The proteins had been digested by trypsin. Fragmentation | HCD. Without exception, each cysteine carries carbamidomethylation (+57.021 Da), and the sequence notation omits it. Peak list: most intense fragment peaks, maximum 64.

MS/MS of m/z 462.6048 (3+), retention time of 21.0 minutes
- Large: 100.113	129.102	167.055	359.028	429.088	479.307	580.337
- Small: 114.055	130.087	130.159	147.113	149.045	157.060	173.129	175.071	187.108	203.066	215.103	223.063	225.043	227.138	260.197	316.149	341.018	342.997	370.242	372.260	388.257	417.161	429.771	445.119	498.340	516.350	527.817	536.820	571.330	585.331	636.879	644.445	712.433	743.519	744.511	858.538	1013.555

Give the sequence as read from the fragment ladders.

Taking the precursor at m/z 462.6048 with its charge of 3+, we get a neutral mass of 1384.793 Da.

y ladder, starting at 19.018 for water plus a proton, read from the C-terminus:
y1 147.113: +128.095 = K
y2 260.197: +113.084 = L/I
y3 388.257: +128.060 = Q
y4 516.350: +128.093 = K
y5 644.445: +128.095 = K
y6 743.519: +99.074 = V
y7 858.538: +115.019 = D
Difference between MH+ and the last y ion: 527.26 = an unread stretch

b ions read from the N-terminal end; the starting point is a proton (1.007):
b1 114.055: +113.048 = A with the terminal +42.01
b2 227.138: +113.083 = L/I

Joining the ladders at b 227.138 and y 858.538: 301.13 = an unread stretch

Combined: (ac)-AL<gap 301.13>DVKKQLK. These steps give only the mass of each gap. Leu and Ile weigh the same, so both are written L.

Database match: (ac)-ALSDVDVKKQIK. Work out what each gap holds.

- SDV: calculated 301.127, observed 301.13
Its calculated mass is 1384.793 Da, and the precursor gives 1384.793.

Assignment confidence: almost certain, 99%
Matched peaks: b1 at 114.06 | y1-H2O at 129.10 | y1-NH3 at 130.09 | y1 at 147.11 | b2 at 227.14 | y2 at 260.20 | int(LSD) at 316.15 | y3-H2O at 370.24 | y6++ at 372.26 | y3 at 388.26 | int(SDVD) at 417.16 | y7++ at 429.77 | y8++ at 479.31 | y4-H2O at 498.34 | y4 at 516.35 | y9-H2O++ at 527.82 | y9++ at 536.82 | y10-H2O++ at 571.33 | y10++ at 580.34 | y11++ at 636.88 | y5 at 644.45 | y6 at 743.52 | y7 at 858.54